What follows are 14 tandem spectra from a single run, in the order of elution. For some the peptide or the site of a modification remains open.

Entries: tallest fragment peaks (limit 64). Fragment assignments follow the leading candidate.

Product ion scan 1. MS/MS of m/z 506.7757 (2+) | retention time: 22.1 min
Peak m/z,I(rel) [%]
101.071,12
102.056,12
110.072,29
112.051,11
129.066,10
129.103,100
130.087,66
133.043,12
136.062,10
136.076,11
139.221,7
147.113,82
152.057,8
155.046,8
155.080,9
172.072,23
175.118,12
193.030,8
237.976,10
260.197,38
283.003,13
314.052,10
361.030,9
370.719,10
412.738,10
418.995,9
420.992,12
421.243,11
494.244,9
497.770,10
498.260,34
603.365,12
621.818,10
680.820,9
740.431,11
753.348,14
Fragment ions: y1 147.113, y2 260.197, y6 740.431, y6++ 370.719, y7++ 421.243, b2 172.072, b7 753.348, y1-H2O 129.103, y1-NH3 130.087, b2-NH3 155.046, precursor-H2O++ 497.770, precursor-NH3++ 498.260, immonium E 102.056, immonium H 110.072
Candidates, best first:
1) GNTHTEILK - fairly confident, 85%
Protein match: Alpha-1-antiproteinase (SERPINA1, P34955)
Residues: 92-100
Neutral mass: 1011.537 Da

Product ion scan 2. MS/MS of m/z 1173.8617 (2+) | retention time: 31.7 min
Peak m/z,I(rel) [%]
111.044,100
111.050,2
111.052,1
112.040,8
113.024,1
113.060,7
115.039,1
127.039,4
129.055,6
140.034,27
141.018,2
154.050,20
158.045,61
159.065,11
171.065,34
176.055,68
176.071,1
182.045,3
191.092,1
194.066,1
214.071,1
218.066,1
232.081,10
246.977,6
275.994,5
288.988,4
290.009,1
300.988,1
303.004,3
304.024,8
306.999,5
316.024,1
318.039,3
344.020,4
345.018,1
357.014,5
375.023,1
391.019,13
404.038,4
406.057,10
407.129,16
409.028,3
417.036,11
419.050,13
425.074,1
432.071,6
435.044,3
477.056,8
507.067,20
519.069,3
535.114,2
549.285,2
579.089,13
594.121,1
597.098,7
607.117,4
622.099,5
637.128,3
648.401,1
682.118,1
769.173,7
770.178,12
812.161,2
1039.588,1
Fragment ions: none
Candidates, best first: unidentified
Neutral mass: 2345.709 Da

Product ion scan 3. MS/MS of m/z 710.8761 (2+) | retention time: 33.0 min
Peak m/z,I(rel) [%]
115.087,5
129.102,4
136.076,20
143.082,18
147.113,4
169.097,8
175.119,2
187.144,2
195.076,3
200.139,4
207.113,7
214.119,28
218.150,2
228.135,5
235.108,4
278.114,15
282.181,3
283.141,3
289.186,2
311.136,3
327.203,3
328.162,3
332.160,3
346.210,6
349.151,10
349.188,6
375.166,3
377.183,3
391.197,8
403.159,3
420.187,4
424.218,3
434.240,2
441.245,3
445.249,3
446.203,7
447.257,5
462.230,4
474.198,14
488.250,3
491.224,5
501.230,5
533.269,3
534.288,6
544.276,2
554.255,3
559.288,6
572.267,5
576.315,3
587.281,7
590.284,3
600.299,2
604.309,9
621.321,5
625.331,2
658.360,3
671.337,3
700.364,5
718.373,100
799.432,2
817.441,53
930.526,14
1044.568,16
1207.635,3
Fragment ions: none
Candidates, best first: unassigned
Neutral mass: 1419.738 Da

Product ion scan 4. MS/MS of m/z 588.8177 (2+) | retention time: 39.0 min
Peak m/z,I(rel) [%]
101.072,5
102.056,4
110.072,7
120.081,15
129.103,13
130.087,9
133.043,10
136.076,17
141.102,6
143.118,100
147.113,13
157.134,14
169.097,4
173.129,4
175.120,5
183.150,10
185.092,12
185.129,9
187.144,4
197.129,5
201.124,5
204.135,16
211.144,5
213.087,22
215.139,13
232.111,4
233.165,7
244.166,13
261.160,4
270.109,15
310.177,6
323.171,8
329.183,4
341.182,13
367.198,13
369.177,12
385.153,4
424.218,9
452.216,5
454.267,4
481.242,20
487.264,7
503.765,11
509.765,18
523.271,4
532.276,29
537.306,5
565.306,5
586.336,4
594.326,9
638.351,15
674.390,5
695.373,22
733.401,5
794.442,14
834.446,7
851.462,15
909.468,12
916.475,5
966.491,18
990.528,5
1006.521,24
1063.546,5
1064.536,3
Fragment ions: none
Candidates, best first: no confident match
Neutral mass: 1175.621 Da

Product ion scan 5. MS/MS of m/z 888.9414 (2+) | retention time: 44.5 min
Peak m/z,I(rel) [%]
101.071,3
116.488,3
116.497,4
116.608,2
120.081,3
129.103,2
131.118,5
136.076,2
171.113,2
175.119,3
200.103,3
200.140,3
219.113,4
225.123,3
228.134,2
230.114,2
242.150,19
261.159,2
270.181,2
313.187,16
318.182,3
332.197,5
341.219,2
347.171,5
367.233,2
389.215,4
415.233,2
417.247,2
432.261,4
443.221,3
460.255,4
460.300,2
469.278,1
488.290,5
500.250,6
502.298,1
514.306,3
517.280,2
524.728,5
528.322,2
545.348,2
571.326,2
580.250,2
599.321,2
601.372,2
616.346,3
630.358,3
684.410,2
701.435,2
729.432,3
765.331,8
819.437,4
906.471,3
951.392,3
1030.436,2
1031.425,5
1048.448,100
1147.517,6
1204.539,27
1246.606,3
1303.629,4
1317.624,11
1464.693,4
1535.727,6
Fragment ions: none
Candidates, best first: no reliable match
Neutral mass: 1775.868 Da

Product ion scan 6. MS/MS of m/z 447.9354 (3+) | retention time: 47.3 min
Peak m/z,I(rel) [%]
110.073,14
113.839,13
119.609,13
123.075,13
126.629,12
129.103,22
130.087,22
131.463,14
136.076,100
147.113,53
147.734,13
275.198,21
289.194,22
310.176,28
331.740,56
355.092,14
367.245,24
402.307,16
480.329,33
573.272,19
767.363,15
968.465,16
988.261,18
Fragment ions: none
Candidates, best first: none found
Neutral mass: 1340.784 Da

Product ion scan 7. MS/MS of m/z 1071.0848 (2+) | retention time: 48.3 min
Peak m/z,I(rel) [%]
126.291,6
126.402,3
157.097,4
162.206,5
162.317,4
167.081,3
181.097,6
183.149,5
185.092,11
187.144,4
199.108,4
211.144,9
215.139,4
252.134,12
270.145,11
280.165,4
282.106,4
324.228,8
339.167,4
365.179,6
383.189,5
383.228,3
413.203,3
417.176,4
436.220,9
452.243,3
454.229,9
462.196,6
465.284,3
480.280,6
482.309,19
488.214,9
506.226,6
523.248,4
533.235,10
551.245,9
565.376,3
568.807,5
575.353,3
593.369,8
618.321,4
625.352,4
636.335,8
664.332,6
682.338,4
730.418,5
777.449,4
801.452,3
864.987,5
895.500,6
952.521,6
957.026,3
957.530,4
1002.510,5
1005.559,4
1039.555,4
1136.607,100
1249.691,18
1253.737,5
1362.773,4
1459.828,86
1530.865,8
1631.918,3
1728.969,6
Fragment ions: none
Candidates, best first: not identified
Neutral mass: 2140.155 Da

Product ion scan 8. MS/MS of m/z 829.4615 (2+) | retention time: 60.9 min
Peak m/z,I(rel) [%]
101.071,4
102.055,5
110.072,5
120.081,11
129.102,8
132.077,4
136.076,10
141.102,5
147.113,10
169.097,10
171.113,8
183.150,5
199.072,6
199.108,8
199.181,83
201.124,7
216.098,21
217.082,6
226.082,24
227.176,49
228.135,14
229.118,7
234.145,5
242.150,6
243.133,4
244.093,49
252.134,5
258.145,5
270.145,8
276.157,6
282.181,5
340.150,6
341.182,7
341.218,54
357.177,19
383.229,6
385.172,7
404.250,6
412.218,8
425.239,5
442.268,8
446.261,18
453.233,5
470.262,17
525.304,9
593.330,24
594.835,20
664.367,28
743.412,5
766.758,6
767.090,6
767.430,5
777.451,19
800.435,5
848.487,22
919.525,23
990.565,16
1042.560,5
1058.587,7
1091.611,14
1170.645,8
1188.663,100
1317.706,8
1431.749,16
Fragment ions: none
Candidates, best first: unassigned
Neutral mass: 1656.908 Da

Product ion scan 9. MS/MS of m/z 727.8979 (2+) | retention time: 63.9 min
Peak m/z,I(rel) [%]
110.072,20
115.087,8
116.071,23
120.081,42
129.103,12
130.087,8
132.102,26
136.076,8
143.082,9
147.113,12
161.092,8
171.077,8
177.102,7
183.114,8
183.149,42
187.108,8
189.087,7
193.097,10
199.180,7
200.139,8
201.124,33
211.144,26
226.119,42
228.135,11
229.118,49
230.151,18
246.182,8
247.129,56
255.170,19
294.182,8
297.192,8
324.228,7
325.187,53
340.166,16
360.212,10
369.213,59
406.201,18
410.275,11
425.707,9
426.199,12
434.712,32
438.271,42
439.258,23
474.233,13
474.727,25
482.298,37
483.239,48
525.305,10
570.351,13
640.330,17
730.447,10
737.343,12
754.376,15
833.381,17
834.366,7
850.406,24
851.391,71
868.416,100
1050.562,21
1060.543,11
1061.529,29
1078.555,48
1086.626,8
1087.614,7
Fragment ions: none
Candidates, best first: none found
Neutral mass: 1453.781 Da

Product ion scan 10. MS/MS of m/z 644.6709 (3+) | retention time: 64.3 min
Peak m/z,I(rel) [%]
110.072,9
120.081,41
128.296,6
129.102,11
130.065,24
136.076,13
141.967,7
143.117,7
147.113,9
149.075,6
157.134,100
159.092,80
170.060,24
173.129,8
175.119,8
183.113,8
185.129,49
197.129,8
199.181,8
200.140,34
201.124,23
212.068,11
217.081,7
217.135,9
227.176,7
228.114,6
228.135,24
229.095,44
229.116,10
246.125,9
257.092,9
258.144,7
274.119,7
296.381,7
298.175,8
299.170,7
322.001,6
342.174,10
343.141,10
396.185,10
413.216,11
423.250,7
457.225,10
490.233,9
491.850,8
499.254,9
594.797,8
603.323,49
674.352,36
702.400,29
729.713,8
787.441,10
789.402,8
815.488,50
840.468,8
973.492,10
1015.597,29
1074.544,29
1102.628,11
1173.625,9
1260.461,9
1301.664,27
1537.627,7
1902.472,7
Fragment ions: none
Candidates, best first: unknown
Neutral mass: 1930.991 Da

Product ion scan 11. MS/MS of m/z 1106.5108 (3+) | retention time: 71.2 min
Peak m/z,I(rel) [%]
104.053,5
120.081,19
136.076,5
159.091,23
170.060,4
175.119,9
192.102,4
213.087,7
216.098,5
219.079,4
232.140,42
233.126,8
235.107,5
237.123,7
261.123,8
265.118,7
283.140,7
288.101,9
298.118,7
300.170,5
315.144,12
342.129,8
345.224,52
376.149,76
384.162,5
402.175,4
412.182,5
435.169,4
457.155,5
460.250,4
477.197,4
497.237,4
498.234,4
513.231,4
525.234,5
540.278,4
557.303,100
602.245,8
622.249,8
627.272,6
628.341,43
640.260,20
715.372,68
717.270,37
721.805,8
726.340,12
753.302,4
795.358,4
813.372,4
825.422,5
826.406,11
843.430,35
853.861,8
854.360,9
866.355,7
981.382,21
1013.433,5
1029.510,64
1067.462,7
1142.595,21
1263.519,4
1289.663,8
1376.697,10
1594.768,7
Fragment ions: none
Candidates, best first: no confident match
Neutral mass: 3316.511 Da

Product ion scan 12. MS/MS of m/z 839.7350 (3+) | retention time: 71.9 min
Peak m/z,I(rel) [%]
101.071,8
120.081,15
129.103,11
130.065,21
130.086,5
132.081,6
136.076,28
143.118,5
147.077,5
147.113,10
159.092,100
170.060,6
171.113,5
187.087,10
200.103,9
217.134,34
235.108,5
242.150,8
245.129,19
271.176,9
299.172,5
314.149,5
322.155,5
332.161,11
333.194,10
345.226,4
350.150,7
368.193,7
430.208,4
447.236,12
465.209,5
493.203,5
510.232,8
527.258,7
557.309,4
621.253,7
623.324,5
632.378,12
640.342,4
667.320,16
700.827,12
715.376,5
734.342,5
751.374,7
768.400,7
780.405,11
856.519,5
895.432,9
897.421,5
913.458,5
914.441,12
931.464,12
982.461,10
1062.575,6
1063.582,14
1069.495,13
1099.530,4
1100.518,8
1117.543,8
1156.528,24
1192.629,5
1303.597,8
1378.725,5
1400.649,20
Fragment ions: none
Candidates, best first: unidentified
Neutral mass: 2516.183 Da

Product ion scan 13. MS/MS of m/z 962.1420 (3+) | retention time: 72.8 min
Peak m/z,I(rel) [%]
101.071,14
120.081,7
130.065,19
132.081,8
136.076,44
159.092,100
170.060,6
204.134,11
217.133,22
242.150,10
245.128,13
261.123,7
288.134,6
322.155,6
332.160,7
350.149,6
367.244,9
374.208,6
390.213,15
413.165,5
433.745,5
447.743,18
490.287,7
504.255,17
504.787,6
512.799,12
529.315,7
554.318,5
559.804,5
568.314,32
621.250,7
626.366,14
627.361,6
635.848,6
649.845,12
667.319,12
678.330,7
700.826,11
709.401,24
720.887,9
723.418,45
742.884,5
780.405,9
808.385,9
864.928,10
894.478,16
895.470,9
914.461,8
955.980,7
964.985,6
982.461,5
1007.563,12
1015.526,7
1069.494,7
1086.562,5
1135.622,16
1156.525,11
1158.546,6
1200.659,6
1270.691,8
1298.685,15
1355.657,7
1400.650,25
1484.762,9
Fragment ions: none
Candidates, best first: none found
Neutral mass: 2883.404 Da

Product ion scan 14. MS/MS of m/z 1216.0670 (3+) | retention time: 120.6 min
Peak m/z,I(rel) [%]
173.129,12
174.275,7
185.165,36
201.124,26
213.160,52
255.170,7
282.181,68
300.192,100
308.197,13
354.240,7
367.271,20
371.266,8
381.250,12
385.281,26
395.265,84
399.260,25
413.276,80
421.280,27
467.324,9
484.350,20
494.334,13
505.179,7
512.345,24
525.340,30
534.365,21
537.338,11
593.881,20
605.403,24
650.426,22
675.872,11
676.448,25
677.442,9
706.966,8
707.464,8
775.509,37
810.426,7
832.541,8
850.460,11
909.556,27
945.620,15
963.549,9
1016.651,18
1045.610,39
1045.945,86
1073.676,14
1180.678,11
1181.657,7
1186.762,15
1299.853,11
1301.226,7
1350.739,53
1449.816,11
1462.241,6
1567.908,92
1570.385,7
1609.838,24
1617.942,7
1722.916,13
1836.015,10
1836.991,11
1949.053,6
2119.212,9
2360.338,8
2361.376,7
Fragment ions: y5 525.340, y8 909.556, y12 1350.739, y12++ 675.872, y13 1449.816, y14 1609.838, y15 1722.916, y16 1836.015, y19 2119.212, y22 2360.338, y22++ 1180.678, y25++ 1301.226, y30++ 1567.908, b2 213.160, b3 300.192, b4 413.276, b5 512.345, b3-H2O 282.181, b4-H2O 395.265, b5-H2O 494.334, a2 185.165, a4 385.281, a5 484.350, int. SL-CO 173.129, int. SL 201.124, int. PPL 308.197, int. VSLV 399.260, int. PPLL 421.280, int. PPLLL 534.365, int. PPLLLA 605.403
Candidates, best first:
1) LVSLVPPLLLAAVGLAGLLLLC[+57.0215]VPTQDVREPPALK - fairly confident, 90%
Protein match: Ectonucleoside triphosphate diphosphohydrolase 2 (Entpd2, O55026)
Residues: 5-39
Neutral mass: 3645.179 Da

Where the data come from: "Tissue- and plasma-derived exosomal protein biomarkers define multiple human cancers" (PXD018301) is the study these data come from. The study covers Homo sapiens and Mus musculus. Recorded for this sample: strain: AsPC-1 (pancreatic cancer cell line); material: exosomes from cell culture supernatant; extract: sequential ultracentrifugation, tryptic digest. The sample was digested using trypsin. Fragmentation was done with HCD.